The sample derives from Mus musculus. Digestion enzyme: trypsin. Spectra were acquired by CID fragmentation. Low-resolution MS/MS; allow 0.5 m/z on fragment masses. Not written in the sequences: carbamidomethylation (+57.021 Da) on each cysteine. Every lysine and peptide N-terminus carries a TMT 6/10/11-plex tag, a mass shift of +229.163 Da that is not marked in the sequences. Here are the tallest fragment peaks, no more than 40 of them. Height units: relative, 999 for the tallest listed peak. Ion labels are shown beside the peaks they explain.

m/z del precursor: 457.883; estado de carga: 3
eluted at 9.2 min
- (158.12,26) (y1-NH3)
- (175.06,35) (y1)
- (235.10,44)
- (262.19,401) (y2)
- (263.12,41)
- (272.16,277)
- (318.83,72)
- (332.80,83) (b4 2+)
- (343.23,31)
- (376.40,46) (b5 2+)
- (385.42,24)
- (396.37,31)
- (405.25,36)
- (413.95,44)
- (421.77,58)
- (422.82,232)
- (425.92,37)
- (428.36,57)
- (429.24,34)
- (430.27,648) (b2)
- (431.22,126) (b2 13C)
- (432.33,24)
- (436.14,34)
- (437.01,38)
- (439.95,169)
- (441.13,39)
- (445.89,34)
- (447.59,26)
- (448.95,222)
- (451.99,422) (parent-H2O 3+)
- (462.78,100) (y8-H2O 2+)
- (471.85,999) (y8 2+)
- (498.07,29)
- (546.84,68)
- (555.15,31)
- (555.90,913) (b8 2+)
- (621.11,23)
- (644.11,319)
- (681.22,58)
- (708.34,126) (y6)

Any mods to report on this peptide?
The answer is no.

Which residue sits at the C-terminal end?
R, arginine.

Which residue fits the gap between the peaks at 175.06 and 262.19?
Delta = 87.13; match: serine (S) (residue mass 87.03).

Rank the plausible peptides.
- AEPHSEDDSR [99%]

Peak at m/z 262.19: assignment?
Peak at m/z 262.19, assigned y2: the last 2 residues (SR), charge 1+.

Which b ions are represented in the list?
b2, b4, b5 and b8.